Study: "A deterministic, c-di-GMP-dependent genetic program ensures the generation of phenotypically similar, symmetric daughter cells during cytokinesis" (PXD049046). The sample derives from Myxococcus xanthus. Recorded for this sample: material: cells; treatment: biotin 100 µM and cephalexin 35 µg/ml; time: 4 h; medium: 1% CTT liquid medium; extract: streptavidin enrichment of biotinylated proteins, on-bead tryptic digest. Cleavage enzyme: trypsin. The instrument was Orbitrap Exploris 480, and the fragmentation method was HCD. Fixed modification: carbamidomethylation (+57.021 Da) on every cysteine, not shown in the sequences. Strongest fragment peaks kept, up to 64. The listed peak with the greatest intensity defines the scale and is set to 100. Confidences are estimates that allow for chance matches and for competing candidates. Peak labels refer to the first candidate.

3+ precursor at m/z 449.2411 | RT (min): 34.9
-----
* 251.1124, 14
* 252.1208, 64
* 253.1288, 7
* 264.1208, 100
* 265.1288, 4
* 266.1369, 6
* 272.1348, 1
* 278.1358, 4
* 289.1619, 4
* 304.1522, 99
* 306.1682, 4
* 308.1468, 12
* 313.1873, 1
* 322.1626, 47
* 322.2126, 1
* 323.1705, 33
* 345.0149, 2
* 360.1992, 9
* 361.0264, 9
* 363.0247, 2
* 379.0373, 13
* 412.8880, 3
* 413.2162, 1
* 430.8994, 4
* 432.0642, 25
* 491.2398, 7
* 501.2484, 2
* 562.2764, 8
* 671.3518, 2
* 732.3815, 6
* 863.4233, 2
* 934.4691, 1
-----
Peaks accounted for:
289.16 y3 +GGR
360.20 y4 +A
491.24 y5 +M
562.28 y6 +A
732.38 y8 +GI
863.42 y9 +M
671.35 b8
272.13 y3-NH3
Proposed peptides: {"GIIGAAMGIAMAGGR": "90%"}
Chemical formula: C56H100N18O16S2 | Error: +0.6 ppm | Bonds covered: 7 of 14 | Neutral mass: 1344.701 Da | Order not fixed by the main ion series: G1-A6, G13-R15